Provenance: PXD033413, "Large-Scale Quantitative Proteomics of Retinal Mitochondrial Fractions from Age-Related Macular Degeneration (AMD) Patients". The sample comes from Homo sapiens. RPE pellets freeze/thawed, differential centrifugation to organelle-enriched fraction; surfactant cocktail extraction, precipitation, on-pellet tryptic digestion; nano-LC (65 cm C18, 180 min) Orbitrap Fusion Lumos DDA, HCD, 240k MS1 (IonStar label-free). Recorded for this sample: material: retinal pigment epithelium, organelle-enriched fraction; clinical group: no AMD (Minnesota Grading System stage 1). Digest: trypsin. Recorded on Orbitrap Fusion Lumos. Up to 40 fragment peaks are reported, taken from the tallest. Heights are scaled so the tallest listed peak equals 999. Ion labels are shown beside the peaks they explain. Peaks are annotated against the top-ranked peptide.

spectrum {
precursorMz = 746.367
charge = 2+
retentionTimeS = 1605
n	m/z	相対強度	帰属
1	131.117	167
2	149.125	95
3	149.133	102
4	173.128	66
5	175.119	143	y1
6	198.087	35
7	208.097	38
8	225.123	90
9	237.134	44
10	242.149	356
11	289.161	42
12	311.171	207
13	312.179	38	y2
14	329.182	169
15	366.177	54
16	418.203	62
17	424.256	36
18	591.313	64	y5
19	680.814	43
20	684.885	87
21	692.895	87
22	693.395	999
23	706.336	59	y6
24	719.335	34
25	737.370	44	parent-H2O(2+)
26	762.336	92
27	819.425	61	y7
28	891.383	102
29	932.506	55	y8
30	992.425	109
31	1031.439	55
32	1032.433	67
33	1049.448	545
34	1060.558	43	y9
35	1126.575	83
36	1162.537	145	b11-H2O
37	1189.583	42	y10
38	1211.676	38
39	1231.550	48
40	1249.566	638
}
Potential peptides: {"SSQEQLLDAAHHR": "fairly high"}
Modified residues: none
Theoretical neutral mass: 1490.7226 Da
Share of listed intensity explained: 13%
Bond coverage: 8 of 12
Source protein: Bridge-like lipid transfer protein family member 1 (BLTP1, Q2LD37)
Observed mass: 1490.719 Da
Order not shown by the fragments: S1-Q3, A9-H11